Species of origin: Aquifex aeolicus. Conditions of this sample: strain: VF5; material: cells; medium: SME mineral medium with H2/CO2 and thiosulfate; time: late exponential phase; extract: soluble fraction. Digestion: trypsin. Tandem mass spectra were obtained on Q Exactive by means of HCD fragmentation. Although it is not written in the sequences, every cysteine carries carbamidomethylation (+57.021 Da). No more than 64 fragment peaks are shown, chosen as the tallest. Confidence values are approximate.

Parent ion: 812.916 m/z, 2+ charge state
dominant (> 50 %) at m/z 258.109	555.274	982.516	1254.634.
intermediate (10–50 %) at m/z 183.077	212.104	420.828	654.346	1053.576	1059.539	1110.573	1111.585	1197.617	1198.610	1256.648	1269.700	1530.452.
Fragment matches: 555.27 = y_5; 654.35 = y_6 +V; 982.52 = y_9 +SQL; 1053.58 = y_10 +A; 1110.57 = y_11 +G; 1197.62 = y_12 +S; 1254.63 = y_13 +G; 258.11 = b_3 +EAG; 183.08 = b_2-H2O; 1198.61 = y_12 M+1
Leading candidate: EAGLGSGASQLVSGYTK (99%)
Modified residues: none
Backbone bonds with an ion: 8 of 16
Protein match: Putative 8-amino-7-oxononanoate synthase (bioF, O66875)
Taxon: Aquifex aeolicus
Precursor neutral mass: 1623.817 Da
Residues the ladder does not order: E1-G3, S9-L11, S13-K17